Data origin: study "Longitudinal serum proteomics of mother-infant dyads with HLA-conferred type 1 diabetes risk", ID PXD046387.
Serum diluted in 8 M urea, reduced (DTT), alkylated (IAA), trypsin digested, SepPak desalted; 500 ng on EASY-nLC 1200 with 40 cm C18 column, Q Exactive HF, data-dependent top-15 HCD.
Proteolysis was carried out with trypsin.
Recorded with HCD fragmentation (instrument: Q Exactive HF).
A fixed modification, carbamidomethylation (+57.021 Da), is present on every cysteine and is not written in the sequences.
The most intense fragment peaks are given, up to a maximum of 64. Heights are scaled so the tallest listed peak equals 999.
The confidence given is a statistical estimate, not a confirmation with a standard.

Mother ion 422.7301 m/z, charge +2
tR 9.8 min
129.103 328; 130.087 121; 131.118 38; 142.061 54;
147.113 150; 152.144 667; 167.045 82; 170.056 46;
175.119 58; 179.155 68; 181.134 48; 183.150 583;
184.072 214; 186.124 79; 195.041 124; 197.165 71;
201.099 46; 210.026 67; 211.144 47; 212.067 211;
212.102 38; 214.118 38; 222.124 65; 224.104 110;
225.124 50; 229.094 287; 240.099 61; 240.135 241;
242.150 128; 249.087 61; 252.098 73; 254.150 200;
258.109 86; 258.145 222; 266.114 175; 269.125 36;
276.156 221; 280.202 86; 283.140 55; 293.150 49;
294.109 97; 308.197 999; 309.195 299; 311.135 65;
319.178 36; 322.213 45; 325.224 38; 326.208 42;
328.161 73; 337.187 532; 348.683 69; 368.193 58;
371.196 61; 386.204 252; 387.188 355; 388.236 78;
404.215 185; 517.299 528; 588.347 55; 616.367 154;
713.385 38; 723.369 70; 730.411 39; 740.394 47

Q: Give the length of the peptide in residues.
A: 7 residues long.

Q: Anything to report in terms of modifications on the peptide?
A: None.

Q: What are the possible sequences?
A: NNVLQEK (99%)

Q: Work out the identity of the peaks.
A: 129.103 is y1-H2O, 130.087 is y1-NH3, 147.113 is y1, 201.099 is a2, 212.067 is b2-NH3, 229.094 is b2, 258.145 is y2-H2O, 276.156 is y2, 311.135 is b3-NH3, 328.161 is b3, 371.196 is internal-LQE, 386.204 is y3-H2O, 387.188 is y3-NH3, 404.215 is y3, 517.299 is y4, 616.367 is y5, 713.385 is y6-NH3, 730.411 is y6

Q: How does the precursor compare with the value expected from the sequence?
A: Theoretical m/z 422.7298; mass error +0.7 ppm.

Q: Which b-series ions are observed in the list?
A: b2 and b3.

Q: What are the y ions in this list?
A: y1, y2, y3, y4, y5 and y6.